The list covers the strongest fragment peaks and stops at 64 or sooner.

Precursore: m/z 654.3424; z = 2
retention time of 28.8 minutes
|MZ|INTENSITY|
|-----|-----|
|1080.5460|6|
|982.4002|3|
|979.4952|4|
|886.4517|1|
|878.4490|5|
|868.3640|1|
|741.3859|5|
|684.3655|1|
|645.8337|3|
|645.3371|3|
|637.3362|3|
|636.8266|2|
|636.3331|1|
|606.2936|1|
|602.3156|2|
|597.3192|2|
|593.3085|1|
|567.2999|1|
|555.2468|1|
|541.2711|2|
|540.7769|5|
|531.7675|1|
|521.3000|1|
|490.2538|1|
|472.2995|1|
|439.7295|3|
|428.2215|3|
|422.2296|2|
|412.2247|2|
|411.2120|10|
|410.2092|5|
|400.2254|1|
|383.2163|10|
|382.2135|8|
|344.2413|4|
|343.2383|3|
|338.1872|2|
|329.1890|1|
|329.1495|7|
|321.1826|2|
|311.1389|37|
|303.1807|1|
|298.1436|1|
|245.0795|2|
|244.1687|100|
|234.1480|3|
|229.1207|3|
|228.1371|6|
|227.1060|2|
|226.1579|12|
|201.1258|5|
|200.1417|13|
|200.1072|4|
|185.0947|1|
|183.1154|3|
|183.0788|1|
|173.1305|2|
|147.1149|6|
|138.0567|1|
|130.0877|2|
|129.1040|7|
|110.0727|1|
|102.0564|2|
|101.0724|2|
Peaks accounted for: 110.07 = Imm-H, 129.10 = y1-18, 130.09 = y1-17, 147.11 = y1, 200.14 = a2, 228.14 = b2, 234.15 = y2, 321.18 = y3, 329.19 = b3, 412.22 = b4-18, 422.23 = y4, 439.73 = y8^2, 490.25 = y9^2, 521.30 = y5, 531.77 = y10-18^2, 540.78 = y10^2, 567.30 = b5, 597.32 = y11^2, 645.34 = p-18^2, 645.83 = p-17^2, 684.37 = y6, 741.39 = y7, 878.45 = y8, 886.45 = b8, 979.50 = y9, 1080.55 = y10
Interpretation: NLTTHGYVTSSK
Certainty: firm
Competing matches: none close
Elemental formula: C56H90N16O20; Error: +14.1 ppm; Matched intensity: 26%; Bonds covered: 11 of 11; Order not shown by the fragments: none

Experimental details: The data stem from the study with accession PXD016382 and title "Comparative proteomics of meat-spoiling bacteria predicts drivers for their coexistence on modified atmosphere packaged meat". Conditions of this sample: material: bacterial cells; medium: meat simulation medium; time: exponential growth phase. The digest was prepared with trypsin. Measured on Q Exactive HF-X (HCD).